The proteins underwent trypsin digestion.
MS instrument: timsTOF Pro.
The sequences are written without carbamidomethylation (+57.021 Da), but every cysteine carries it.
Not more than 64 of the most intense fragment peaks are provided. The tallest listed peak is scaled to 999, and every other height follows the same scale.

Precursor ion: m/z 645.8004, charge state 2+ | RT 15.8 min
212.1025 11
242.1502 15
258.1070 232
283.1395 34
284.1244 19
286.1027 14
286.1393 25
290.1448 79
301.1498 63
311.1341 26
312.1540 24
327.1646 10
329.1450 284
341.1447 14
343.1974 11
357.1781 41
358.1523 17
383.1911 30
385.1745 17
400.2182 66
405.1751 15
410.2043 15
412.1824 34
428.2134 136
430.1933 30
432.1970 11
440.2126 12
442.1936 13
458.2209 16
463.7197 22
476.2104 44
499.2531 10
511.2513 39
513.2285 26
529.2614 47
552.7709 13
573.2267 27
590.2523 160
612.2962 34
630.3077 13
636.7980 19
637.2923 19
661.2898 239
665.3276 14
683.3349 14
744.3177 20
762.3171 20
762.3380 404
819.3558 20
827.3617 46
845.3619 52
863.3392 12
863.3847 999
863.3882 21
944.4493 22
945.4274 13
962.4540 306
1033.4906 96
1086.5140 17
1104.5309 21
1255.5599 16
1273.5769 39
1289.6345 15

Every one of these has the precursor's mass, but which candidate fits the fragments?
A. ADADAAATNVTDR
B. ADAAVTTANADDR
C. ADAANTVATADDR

Best fit: B
For the b and y ions, the match counts are 5 for A, 17 for B and 9 for C.

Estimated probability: 99%
Peaks accounted for: 242.1502 [internal-AAV], 258.1070 [b3+], 290.1448 [y2+], 301.1498 [a4+], 311.1341 [b4-H2O+], 329.1450 [b4+], 343.1974 [internal-AAVT], 357.1781 [internal-DAAV], 400.2182 [a5+], 405.1751 [y3+], 410.2043 [b5-H2O+], 428.2134 [b5+], 432.1970 [y8++], 476.2104 [y4+], 511.2513 [b6-H2O+], 529.2614 [b6+], 552.7709 [y11++], 573.2267 [y5-NH3+], 590.2523 [y5+], 612.2962 [b7-H2O+], 630.3077 [b7+], 636.7980 [parent-H2O++], 637.2923 [parent-NH3++], 661.2898 [y6+], 683.3349 [b8-H2O+], 762.3380 [y7+], 863.3847 [y8+], 944.4493 [y9-H2O+], 945.4274 [y9-NH3+], 962.4540 [y9+], 1033.4906 [y10+], 1086.5140 [y11-H2O+], 1104.5309 [y11+]